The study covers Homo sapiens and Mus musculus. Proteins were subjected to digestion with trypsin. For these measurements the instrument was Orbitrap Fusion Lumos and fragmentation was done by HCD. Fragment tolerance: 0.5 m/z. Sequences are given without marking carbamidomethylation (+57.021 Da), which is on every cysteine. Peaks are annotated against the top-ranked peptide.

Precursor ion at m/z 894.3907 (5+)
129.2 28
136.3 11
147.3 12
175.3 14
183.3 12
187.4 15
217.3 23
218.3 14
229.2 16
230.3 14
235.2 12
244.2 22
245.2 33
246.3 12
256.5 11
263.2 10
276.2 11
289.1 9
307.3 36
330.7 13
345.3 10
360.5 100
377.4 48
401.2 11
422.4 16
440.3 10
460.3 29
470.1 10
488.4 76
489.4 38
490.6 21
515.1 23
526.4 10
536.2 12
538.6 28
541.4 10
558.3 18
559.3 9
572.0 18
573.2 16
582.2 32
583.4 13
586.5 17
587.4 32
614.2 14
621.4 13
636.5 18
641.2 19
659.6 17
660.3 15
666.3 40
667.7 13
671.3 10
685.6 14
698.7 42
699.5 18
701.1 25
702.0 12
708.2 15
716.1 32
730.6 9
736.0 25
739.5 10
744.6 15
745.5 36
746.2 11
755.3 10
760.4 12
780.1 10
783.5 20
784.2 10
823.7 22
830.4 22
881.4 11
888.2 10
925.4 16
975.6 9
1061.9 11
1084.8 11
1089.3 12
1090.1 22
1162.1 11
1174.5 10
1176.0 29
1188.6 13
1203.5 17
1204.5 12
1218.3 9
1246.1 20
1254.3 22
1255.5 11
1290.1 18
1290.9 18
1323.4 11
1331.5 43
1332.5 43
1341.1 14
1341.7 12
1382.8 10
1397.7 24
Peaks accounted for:
| m/z | ion |
|---|---|
| 147.3 | y1 +K |
| 307.3 | y2 +C |
| 422.4 | y3 +D |
| 582.2 | y4 +C |
| 745.5 | y5 +Y |
| 975.6 | y7 +DD |
| 488.4 | y7²⁺ |
| 1089.3 | y8 +N |
| 1188.6 | y9 +V |
| 244.2 | b3 +GVS |
| 558.3 | b6 +LSN |
| 572.0 | b10²⁺ |
| 636.5 | b11²⁺ +E |
| 701.1 | b12²⁺ +E |
| 744.6 | b13²⁺ +S |
| 541.4 | b6-NH3 |
| 1331.5 | b24-H2O²⁺ |
| 129.2 | a2 or y1-H2O |
| 1203.5 | b21²⁺ or b32³⁺ |
| 1254.3 | y21²⁺ or b22²⁺ |
| 136.3 | immonium Y |
| 583.4 | y4 13C |
Rank 1: GVSLSNHHFYEESKPFTCLDGTATIPFDQVNDDYCDCK picked at isotope +1
Chance of being right: 40%
Next best: GVSLSN[Deamidated]HHFYEESKPFTCLDGTATIPFDQVNDDYCDCK (35%); GVSLSNHHFYEESKPFTCLDGTATIPFDQ[Deamidated]VNDDYCDCK (5%); another sequence or form (20%)